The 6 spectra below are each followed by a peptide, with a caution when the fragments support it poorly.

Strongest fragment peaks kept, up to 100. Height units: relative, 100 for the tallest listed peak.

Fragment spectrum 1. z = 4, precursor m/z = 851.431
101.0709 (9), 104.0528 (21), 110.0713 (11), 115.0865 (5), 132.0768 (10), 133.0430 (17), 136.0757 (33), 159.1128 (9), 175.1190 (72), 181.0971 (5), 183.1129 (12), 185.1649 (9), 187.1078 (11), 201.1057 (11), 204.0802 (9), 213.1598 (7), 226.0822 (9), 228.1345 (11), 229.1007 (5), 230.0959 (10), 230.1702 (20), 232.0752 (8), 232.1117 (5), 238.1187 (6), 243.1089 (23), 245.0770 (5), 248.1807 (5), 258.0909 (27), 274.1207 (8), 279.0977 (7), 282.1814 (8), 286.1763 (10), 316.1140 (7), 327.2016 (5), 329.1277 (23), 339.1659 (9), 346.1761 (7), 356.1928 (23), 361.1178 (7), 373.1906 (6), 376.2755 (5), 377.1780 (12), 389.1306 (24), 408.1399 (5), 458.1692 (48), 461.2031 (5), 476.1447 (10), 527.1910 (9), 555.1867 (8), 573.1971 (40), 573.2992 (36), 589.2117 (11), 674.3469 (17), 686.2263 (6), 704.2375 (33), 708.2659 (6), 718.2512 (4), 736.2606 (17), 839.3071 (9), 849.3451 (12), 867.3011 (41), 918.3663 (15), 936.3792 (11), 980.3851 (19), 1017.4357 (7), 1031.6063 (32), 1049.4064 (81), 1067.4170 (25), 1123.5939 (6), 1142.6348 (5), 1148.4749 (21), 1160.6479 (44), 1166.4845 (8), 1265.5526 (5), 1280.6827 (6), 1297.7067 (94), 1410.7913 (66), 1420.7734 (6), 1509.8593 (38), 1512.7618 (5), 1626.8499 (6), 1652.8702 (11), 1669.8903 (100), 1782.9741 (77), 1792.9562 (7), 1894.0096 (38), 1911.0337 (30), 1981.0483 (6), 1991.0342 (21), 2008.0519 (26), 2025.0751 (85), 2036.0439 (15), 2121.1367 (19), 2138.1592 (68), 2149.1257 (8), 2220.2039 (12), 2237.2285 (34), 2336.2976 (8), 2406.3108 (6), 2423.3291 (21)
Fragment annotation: y1 +R at 175.1190 | y3 +SD at 377.1780 | y5 +PV at 573.2992 | y6 +T at 674.3469 | y7 +K[TMT6plex] at 1031.6063 | y8 +E at 1160.6479 | y9 +H at 1297.7067 | y10 +L at 1410.7913 | y11 +V at 1509.8593 | y12 +C[Carbamidomethyl] at 1669.8903 | y13 +L at 1782.9741 | y14 +Q at 1911.0337 | y15 +N at 2025.0751 | y16 +L at 2138.1592 | y17 +V at 2237.2285 | y18 +V at 2336.2976 | y19 +S at 2423.3291 | b2 +MP at 229.1007 | b3 +C[Carbamidomethyl] at 389.1306 | b5 +AE at 589.2117 | b6 +D at 704.2375 | b7 +Y at 867.3011 | b8 +L at 980.3851 | b9 +S at 1067.4170 | b10 +V at 1166.4845 | b11 +V at 1265.5526 | y8-H2O at 1142.6348 | y9-NH3 at 1280.6827 | y12-NH3 at 1652.8702 | y14-NH3 at 1894.0096 | y15-NH3 at 2008.0519 | y16-NH3 at 2121.1367 | y17-NH3 at 2220.2039 | y19-NH3 at 2406.3108 | b6-H2O at 686.2263 | b9-H2O at 1049.4064 | b10-H2O at 1148.4749 | a2 at 201.1057 | a7 at 839.3071 | int. SV-CO at 159.1128 | int. VL-CO at 185.1649 | int. SV at 187.1078 | int. C[Carbamidomethyl]A-CO at 204.0802 | int. VL at 213.1598 | int. LN at 228.1345 | int. PC[Carbamidomethyl]-CO at 230.0959 | int. C[Carbamidomethyl]A at 232.0752 | int. NQ at 243.1089 | int. ED at 245.0770 | int. PC[Carbamidomethyl] at 258.0909 | int. LC[Carbamidomethyl] at 274.1207 | int. DY at 279.0977 | int. SVV at 286.1763 | int. AED at 316.1140 | int. VLN at 327.2016 | int. PC[Carbamidomethyl]A at 329.1277 | int. LNQ at 356.1928 | int. C[Carbamidomethyl]AE at 361.1178 | int. LC[Carbamidomethyl]V at 373.1906 | int. EDY at 408.1399 | int. PC[Carbamidomethyl]AE at 458.1692 | int. C[Carbamidomethyl]AED at 476.1447 | int. PC[Carbamidomethyl]AED at 573.1971 | int. PC[Carbamidomethyl]AEDY at 736.2606 | immonium Q at 101.0709 | immonium M at 104.0528 | immonium H at 110.0713 | immonium C(cam) at 133.0430 | immonium Y at 136.0757 | intact tag at 230.1702
ID: MPC[Carbamidomethyl]AEDYLSVVLNQLC[Carbamidomethyl]VLHEK[TMT6plex]TPVSDR - 99%
Mods: carbamidomethylation on C3, carbamidomethylation on C16 and a TMT 6/10/11-plex tag on K21
Molecular formula: C144[13C]4H241N38[15N]O46S3
Intensity explained: 88%
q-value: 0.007
Order not shown by the fragments: M1-P2, A4-E5, P23-V24, S25-D26

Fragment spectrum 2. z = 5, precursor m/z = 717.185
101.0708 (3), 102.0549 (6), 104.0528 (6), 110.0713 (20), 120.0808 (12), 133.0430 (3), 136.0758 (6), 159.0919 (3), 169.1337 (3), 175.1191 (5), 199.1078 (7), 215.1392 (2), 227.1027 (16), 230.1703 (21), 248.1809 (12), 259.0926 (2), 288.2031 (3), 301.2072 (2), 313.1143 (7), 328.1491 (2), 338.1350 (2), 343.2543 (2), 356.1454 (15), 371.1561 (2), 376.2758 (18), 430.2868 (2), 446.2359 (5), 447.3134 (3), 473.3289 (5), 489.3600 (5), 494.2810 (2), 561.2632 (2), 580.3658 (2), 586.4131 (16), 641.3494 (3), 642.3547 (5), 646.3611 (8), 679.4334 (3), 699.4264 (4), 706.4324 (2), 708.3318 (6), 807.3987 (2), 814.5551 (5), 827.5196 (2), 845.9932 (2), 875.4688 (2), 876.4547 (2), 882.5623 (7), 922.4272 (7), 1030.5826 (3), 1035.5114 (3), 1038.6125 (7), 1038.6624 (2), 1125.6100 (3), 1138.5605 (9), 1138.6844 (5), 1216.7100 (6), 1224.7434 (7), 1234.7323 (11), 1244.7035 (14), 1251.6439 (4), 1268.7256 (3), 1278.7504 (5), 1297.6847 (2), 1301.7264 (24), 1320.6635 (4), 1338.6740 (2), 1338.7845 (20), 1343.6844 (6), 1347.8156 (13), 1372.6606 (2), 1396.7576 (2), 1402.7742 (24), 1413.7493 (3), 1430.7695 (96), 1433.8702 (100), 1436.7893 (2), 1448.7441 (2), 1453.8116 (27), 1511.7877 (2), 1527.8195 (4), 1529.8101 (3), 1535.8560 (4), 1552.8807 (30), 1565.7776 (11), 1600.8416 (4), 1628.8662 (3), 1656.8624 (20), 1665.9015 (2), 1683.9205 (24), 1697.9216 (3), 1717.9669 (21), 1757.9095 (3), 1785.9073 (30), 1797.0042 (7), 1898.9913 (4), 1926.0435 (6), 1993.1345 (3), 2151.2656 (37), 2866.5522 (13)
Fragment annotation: y1 +K[TMT6plex] at 376.2758 | y2 +L at 489.3600 | y3 +P at 586.4131 | y6 +PAQ at 882.5623 | y7 +R at 1038.6624 | y8 +W at 1224.7434 | y9 +N at 1338.7845 | y10 +D at 1453.8116 | y11 +V at 1552.8807 | y12 +M at 1683.9205 | y13 +L at 1797.0042 | y14 +E at 1926.0435 | b3 +[TMT6plex]-K[TMT6plex]LN at 814.5551 | b7 at 1244.7035 | b8 +G at 1301.7264 | b9 +E at 1430.7695 | b10 +P at 1527.8195 | b11 +E at 1656.8624 | b12 +E at 1785.9073 | b13 +L at 1898.9913 | y10-NH3 at 1436.7893 | y11-NH3 at 1535.8560 | y12-H2O at 1665.9015 | b8-H2O(2+) at 642.3547 | b9-NH3 at 1413.7493 | a7 at 1216.7100 | a9 at 1402.7742 | a11 at 1628.8662 | a12 at 1757.9095 | int. EP-CO at 199.1078 | int. EP at 227.1027 | int. EE at 259.0926 | int. EPE-H2O at 338.1350 | int. EPE at 356.1454 | immonium Q at 101.0708 | immonium E at 102.0549 | immonium M at 104.0528 | immonium F at 120.0808 | immonium W at 159.0919 | intact tag at 230.1703
ID: [TMT6plex]-K[TMT6plex]LNFN[Ammonia-loss]GEGEPEELMVDNWRPAQPLK[TMT6plex] - 70%

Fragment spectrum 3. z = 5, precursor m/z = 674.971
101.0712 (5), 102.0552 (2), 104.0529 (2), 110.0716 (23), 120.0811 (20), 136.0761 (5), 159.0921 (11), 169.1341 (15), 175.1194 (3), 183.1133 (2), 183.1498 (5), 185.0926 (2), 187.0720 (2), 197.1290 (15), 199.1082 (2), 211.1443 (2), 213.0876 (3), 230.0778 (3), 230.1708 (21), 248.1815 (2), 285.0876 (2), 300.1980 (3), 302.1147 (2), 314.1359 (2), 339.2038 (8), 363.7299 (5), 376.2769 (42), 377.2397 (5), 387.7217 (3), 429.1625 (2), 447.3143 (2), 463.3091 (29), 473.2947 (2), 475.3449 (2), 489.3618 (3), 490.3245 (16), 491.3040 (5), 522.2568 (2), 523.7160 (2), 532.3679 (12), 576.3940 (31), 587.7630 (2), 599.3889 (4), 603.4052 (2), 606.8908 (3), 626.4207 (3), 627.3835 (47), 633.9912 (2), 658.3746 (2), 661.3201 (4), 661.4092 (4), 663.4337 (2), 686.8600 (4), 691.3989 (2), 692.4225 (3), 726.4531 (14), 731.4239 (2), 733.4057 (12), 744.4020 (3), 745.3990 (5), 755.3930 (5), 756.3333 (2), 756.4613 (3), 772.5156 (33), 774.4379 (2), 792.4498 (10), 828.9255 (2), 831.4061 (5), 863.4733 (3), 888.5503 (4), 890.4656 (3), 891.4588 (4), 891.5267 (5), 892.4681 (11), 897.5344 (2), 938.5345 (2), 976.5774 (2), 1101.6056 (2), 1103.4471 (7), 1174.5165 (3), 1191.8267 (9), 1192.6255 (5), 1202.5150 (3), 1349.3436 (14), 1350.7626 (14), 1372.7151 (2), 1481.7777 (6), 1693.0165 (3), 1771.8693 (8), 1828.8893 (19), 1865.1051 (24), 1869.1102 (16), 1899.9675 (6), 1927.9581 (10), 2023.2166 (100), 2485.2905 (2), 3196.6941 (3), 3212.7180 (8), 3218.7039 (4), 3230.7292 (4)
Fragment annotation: y1 +K[TMT6plex] at 376.2769 | b1 +[TMT6plex]-F at 377.2397 | b2 +L at 490.3245 | b3 +H at 627.3835 | b4 +V at 726.4531 | b4(2+) at 363.7299 | b6 +PD at 938.5345 | b10 at 1372.7151 | b10(2+) at 686.8600 | b11(2+) +H at 755.3930 | b12(2+) +F at 828.9255 | b13 +D at 1771.8693 | b14 +G at 1828.8893 | b15 +V at 1927.9581 | a3 at 599.3889 | a15 at 1899.9675 | int. PDT at 314.1359 | immonium Q at 101.0712 | immonium E at 102.0552 | immonium H at 110.0716 | immonium F at 120.0811 | intact tag at 230.1708
ID: [TMT6plex]-FLHVPDTFEGHFDGVPVISK[TMT6plex]GQQ[Deamidated]K[TMT6plex] - 55%; [TMT6plex]-FLHVPDTFEGHFDGVPVISK[TMT6plex]GQ[Deamidated]QK[TMT6plex] - 20%; [TMT6plex]-FLHVPDTFEGHFDGVPVISK[TMT6plex]GQQK[TMT6plex] with an M+1 precursor - 10%

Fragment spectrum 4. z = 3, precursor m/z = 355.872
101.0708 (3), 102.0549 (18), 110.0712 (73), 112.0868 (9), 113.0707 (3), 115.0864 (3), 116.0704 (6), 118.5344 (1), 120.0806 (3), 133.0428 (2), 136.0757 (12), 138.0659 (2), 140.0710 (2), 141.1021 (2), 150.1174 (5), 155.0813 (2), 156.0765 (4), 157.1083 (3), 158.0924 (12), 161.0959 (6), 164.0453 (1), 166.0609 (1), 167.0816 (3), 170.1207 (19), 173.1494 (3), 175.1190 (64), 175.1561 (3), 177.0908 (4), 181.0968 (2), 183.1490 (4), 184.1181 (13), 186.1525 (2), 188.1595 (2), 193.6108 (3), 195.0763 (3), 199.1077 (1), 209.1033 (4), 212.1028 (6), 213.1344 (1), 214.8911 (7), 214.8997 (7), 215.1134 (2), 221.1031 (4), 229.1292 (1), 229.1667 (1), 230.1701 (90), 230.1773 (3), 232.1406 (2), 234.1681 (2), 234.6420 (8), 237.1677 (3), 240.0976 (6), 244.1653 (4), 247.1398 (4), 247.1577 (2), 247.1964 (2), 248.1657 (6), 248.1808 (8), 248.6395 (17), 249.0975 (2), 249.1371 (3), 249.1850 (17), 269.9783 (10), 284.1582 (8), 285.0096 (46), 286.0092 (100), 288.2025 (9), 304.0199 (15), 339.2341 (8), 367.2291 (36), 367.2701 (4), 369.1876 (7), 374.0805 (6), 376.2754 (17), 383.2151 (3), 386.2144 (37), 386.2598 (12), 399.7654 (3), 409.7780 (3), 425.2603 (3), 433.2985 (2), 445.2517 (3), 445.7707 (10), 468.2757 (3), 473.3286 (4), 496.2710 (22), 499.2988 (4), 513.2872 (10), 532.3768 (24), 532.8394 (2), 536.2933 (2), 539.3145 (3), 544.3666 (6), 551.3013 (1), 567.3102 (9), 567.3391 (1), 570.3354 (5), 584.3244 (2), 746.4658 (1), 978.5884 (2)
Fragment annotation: y1 +R at 175.1190 | y3 +PN at 386.2144 | y3(2+) at 193.6108 | y4 +L at 499.2988 | y5 +A at 570.3354 | b1 +[TMT6plex]-H at 367.2291 | b1(2+) at 184.1181 | b2 +E at 496.2710 | b2(2+) at 248.6395 | b3 +A at 567.3102 | b3(2+) at 284.1582 | y1-H2O at 157.1083 | y1-NH3 at 158.0924 | y3-NH3 at 369.1876 | a1 at 339.2341 | a2 at 468.2757 | a3 at 539.3145 | immonium E at 102.0549 | immonium H at 110.0712 | immonium R-NH3 at 112.0868 | intact tag at 230.1701
ID: [TMT6plex]-HEALPNR - 75%

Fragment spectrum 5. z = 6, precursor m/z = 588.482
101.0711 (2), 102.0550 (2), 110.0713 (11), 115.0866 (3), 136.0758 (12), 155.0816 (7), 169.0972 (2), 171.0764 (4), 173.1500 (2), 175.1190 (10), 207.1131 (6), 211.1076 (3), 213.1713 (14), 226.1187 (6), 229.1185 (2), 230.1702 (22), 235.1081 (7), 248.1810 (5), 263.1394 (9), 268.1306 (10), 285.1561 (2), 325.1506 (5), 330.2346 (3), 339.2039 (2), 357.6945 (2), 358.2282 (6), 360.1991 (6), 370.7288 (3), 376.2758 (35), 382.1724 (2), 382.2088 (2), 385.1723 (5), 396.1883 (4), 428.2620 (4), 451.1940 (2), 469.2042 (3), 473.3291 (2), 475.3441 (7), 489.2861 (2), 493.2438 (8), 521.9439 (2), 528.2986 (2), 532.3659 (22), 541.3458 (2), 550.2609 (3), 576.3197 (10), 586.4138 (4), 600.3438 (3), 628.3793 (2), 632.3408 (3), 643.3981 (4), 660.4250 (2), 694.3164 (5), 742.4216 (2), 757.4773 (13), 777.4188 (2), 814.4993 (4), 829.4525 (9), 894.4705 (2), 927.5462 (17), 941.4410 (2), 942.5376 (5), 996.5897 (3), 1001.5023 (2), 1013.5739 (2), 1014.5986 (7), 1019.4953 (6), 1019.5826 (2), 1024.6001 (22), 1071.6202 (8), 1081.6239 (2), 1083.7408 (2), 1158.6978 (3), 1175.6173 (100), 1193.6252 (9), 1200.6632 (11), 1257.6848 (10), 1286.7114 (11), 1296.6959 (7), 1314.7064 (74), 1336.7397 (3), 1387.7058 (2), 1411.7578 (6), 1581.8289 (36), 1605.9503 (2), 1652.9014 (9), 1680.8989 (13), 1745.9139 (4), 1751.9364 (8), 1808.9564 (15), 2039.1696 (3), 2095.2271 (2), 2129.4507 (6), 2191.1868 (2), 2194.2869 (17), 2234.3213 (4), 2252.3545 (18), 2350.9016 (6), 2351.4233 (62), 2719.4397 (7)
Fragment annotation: y1 +K[TMT6plex] at 376.2758 | y2 +V at 475.3441 | y3 +G at 532.3659 | y4 +Q at 660.4250 | y5 +P at 757.4773 | y6 +G at 814.4993 | y7 +P[Oxidation] at 927.5462 | y8 +P at 1024.6001 | y9 +G at 1081.6239 | b2 +[TMT6plex]-GA at 358.2282 | b4 +P[Oxidation]G at 528.2986 | b6 +EK[TMT6plex] at 1014.5986 | b7 +G at 1071.6202 | b8 +E at 1200.6632 | b9 +G at 1257.6848 | b10 +G at 1314.7064 | b11 +P at 1411.7578 | b13 +P[Oxidation]G at 1581.8289 | b14 +V at 1680.8989 | b15 +A at 1751.9364 | b16 +G at 1808.9564 | y4-NH3 at 643.3981 | y5-NH3(2+) at 370.7288 | b6-H2O at 996.5897 | b10-H2O at 1296.6959 | a2 at 330.2346 | a10 at 1286.7114 | a14 at 1652.9014 | int. AGP at 226.1187 | int. GPP[Oxidation] at 268.1306 | int. QGV at 285.1561 | int. GGPP[Oxidation] at 325.1506 | int. PQGV at 382.2088 | int. P[Oxidation]GPQ at 396.1883 | int. PP[Oxidation]GGSG at 469.2042 | int. PP[Oxidation]GPQ at 493.2438 | int. PP[Oxidation]GPQG at 550.2609 | immonium Q at 101.0711 | immonium E at 102.0550 | intact tag at 230.1702
ID: [TMT6plex]-GAP[Oxidation]GEK[TMT6plex]GEGGPP[Oxidation]GVAGPP[Oxidation]GGSGPAGPP[Oxidation]GPQGVK[TMT6plex] - 65%

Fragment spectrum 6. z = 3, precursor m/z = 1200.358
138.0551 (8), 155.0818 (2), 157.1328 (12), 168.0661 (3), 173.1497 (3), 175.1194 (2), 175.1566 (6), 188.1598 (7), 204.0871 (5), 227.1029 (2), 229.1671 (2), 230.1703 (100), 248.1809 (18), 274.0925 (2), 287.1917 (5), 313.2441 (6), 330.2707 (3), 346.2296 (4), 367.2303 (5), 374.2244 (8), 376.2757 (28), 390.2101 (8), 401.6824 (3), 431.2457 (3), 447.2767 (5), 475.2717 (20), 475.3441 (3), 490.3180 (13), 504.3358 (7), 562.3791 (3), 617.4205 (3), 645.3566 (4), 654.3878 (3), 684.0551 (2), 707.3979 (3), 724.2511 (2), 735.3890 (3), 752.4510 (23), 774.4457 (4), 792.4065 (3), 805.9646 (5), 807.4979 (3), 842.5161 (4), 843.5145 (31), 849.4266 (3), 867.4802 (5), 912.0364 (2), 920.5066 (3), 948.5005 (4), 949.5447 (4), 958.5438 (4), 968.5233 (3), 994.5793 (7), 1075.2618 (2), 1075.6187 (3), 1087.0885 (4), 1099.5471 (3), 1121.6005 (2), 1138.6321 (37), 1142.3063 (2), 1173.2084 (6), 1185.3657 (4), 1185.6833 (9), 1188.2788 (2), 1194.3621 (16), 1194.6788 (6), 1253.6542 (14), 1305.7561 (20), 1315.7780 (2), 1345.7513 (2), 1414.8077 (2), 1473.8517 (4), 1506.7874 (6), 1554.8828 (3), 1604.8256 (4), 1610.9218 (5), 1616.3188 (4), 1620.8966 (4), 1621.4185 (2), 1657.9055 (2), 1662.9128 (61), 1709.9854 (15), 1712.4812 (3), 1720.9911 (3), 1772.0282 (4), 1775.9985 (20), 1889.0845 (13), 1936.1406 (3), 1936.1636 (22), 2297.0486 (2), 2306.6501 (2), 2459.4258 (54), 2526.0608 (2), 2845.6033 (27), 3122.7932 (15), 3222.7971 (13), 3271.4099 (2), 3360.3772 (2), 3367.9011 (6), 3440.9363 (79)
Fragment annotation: y1 +K[TMT6plex] at 376.2757 | y2 +N at 490.3180 | y4 +VY at 752.4510 | y5 +D at 867.4802 | y6 +T at 968.5233 | y8 +GL at 1138.6321 | y9 +D at 1253.6542 | y10 +K[TMT6plex] at 1610.9218 | y10(2+) at 805.9646 | y11 +V at 1709.9854 | y12(2+) +I at 912.0364 | y13 +L at 1936.1406 | y23(3+) at 1075.6187 | b1 +[TMT6plex]-G at 287.1917 | b2 +S at 374.2244 | b3 +T at 475.2717 | b5 +PY at 735.3890 | b6 +G at 792.4065 | b7 +G at 849.4266 | b8 +V at 948.5005 | b9 +K[TMT6plex] at 1305.7561 | b11(2+) +LE at 774.4457 | b12 +D at 1662.9128 | b13 +L at 1775.9985 | b14 +I at 1889.0845 | b15(2+) +V at 994.5793 | b16(2+) +K[TMT6plex] at 1173.2084 | b19(2+) +DGL at 1315.7780 | b23(2+) at 1554.8828 | b24 +N at 3222.7971 | y8-NH3 at 1121.6005 | b21-H2O(2+) at 1414.8077 | a2 at 346.2296 | a3 at 447.2767 | a5 at 707.3979 | a8 at 920.5066 | precursor-NH3(3+) at 1194.3621 | intact tag at 230.1703
ID: [TMT6plex]-GSTPYGGVK[TMT6plex]LEDLIVK[TMT6plex]DGLTDVYNK[TMT6plex] with an M+1 precursor - 99%
Mods: a TMT 6/10/11-plex tag on the N-terminus, a TMT 6/10/11-plex tag on K9, a TMT 6/10/11-plex tag on K16 and a TMT 6/10/11-plex tag on K25
Molecular formula: C152[13C]16H273N33[15N]4O48
Intensity explained: 52%
Order not shown by the fragments: P4-Y5, L10-E11, G18-L19, V22-Y23

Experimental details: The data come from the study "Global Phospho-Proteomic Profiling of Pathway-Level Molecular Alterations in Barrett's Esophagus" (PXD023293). Sample organism: Homo sapiens. The digestion used trypsin. Instrument for these spectra: Q Exactive HF-X. Where isotope peaks gave a fragment's charge, it was converted to its singly charged m/z.